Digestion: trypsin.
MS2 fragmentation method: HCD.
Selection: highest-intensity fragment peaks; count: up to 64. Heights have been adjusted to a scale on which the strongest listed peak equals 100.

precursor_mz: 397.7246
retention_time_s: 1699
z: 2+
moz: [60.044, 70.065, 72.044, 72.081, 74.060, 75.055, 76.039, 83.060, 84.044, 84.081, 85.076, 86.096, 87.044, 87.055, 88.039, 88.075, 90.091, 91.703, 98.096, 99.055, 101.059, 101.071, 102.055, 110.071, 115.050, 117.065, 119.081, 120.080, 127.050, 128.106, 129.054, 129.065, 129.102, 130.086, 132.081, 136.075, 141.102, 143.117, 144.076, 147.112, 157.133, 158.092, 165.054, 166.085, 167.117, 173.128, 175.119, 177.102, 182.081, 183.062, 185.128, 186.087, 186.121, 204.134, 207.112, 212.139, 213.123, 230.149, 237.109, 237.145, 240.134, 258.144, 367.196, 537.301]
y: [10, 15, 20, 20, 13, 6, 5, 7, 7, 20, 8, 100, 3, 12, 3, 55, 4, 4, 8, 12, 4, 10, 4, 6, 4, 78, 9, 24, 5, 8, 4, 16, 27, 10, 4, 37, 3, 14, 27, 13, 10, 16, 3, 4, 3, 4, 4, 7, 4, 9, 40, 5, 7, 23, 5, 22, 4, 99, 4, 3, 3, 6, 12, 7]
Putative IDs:
- (cam)-SLGLYGK [0.45]
- something unlisted [0.55]
Neutral mass: 793.435 Da
Peak assignments: 147.112 y1 | 204.134 y2 | 367.196 y3 | 537.301 y5 | 258.144 b2 | 129.102 y1-H2O | 130.086 y1-NH3 | 186.121 y2-H2O | 240.134 b2-H2O | 117.065 a1 | 230.149 a2 | 60.044 immonium S | 84.081 immonium K-NH3 | 86.096 immonium L/I | 136.075 immonium Y